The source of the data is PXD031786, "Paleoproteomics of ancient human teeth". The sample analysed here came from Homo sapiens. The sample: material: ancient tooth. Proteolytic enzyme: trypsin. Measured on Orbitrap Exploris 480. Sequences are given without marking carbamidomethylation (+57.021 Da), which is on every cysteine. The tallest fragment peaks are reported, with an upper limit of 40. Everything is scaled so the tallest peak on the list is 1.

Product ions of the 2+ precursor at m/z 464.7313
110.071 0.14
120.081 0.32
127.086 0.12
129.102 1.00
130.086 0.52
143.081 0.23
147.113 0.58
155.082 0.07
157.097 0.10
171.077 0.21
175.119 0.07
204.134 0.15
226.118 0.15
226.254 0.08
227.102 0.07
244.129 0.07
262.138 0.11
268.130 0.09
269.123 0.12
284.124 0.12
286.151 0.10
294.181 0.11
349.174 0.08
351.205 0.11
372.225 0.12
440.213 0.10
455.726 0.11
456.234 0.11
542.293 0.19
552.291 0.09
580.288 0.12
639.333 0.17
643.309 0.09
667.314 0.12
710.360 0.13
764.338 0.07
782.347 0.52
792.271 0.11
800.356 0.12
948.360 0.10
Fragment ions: 147.11 (y1+), 262.14 (y2+), 349.17 (y3+), 643.31 (y5+), 286.15 (b2+), 580.29 (b4+), 667.31 (b5+), 782.35 (b6+), 129.10 (y1-H2O+), 130.09 (y1-NH3+), 244.13 (y2-H2O+), 269.12 (b2-NH3+), 764.34 (b6-H2O+), 552.29 (a4+), 455.73 (p-H2O++), 120.08 (F immonium)
Best hit: ERFFSDK (very likely)
Modifications: none
Molecular formula: C42H61N11O13
Theoretical neutral mass: 927.4450 Da
Mass error: +3.2 ppm
Intensity explained: 58%
Cleavages seen: 4 of 6
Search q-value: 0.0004
Precursor neutral mass: 927.448 Da